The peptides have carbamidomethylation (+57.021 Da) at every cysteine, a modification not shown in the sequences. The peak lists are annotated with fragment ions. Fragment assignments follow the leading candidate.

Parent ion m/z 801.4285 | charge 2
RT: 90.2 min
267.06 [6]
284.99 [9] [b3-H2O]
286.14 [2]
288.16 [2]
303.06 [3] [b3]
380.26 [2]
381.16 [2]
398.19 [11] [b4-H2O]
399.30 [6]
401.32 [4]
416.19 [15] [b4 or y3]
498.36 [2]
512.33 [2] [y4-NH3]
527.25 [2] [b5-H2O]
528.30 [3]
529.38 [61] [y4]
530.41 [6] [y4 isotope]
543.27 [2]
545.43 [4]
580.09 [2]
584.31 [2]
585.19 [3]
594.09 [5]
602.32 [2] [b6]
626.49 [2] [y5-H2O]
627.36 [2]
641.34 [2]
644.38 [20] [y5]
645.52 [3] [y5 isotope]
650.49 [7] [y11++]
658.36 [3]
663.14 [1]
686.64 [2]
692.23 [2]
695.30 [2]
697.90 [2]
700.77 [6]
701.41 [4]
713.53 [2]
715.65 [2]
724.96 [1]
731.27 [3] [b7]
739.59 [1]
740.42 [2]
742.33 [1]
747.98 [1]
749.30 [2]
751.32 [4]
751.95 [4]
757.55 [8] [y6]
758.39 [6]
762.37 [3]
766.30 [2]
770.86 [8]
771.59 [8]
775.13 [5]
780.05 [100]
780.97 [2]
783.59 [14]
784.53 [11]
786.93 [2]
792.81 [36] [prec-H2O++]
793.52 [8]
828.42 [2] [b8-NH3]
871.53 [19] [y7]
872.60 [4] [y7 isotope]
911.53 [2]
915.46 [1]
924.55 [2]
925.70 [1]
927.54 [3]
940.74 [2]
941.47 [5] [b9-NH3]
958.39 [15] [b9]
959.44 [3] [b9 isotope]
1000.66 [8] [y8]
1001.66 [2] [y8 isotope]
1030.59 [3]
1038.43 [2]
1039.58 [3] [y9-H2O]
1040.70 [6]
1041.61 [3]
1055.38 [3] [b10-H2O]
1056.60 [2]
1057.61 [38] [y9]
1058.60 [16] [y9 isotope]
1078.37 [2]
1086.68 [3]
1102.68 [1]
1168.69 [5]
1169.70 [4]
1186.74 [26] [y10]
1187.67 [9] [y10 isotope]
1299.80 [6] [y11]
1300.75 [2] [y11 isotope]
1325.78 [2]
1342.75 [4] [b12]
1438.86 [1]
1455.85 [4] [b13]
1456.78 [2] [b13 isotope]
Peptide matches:
* [Carbamyl]-GTTLEGENIDIRLK (prob. 0.70)
* none of these (prob. 0.30)
Measured neutral mass: 1600.842 Da

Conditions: The biological source of the sample is Bacillus subtilis subsp. subtilis str. 168. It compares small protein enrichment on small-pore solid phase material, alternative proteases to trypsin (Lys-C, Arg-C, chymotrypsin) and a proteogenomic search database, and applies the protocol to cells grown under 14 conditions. Cells sonicated; optional small-protein enrichment on 8.5 nm pore styrene-divinylbenzene resin; TCEP/iodoacetamide; digestion with trypsin, Lys-C or Arg-C (RapiGest in main experiment); C18 tips; nanoLC C18 20 cm; top20 CID on Orbitrap Elite or top10 HCD on Q Exactive. Recorded for this sample: strain: 168 trp+; material: cells; extract: Lys-C digest; method: LTQ Orbitrap Elite, CID. The protein sample was treated with trypsin for digestion. Acquired with CID fragmentation. Low-resolution MS/MS; allow 0.5 m/z on fragment masses.